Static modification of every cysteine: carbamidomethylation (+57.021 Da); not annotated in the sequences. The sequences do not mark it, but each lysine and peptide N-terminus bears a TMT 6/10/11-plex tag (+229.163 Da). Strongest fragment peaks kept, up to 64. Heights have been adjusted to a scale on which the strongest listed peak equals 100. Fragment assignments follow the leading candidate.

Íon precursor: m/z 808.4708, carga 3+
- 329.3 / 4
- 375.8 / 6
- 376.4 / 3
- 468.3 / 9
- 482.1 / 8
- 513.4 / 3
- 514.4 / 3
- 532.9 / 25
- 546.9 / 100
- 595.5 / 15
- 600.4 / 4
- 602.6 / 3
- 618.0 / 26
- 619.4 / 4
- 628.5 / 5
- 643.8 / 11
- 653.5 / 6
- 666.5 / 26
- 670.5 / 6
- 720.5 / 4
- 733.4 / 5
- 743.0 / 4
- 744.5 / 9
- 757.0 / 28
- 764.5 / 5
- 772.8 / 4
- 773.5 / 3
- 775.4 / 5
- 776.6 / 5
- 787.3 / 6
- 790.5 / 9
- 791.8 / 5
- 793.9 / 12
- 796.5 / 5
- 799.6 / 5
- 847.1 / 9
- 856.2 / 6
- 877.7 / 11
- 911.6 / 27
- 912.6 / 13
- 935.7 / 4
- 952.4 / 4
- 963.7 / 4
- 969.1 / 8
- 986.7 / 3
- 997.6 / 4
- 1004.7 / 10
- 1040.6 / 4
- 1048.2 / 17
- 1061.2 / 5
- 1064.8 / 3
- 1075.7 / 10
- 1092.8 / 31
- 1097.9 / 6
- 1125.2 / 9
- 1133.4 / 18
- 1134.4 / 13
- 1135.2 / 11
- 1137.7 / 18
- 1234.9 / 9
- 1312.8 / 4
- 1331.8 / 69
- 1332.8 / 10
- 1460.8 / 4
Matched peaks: y5 at 600.4, y8 +PTL at 911.6, y9 +E at 1040.6, y10 +P at 1137.7, y11 +P at 1234.9, y11++ at 618.0, y12 +P at 1331.8, y12++ at 666.5, y13 +E at 1460.8, y16++ +PPV at 877.7, y19++ +GQR at 1048.2, b1 +V at 329.3, b3 +GQ at 514.4, b4 +R at 670.5, b7 +PPV at 963.7, b8 +E at 1092.8, b8++ at 546.9, b9++ +P at 595.5, b10++ +P at 643.8, b12++ +PE at 757.0, b14++ +PT at 856.2, b16++ +LL at 969.1, b17++ +A at 1004.7, b18++ +L at 1061.2, b19++ +Q at 1125.2, b4-NH3 at 653.5, b8-NH3 at 1075.7, b14-H2O++ at 847.1, a7 at 935.7, y12 M+1 at 1332.8
Interpretation: VGQRPPVEPPPEPTLLALQR (0.99)
Modified residues: only the fixed ones; Molecular formula: C107[13C]4H184N29[15N]O30; Precursor mass error: +0.3 ppm; Share of listed intensity explained: 68%; Bond coverage: 15 of 19; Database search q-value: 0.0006; Measured neutral mass: 2422.391 Da; Stretches of unproven order: G2-Q3, P5-V7, P13-T14

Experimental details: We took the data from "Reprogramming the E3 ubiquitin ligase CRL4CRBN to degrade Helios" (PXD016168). This sample is of Homo sapiens origin. Conditions of this sample: run type: fraction series; strain: Jurkat; material: cells; health: T-cell acute lymphoblastic leukemia cell line; time: 4 hours; tmt channels: vehicle (DMSO) x3, ALV1 1 µM, ALV2 1 µM; fraction: 19. Protease for the digest: trypsin. Instrument: Orbitrap Fusion Lumos; fragmentation: CID. Low-resolution MS/MS; allow 0.5 m/z on fragment masses.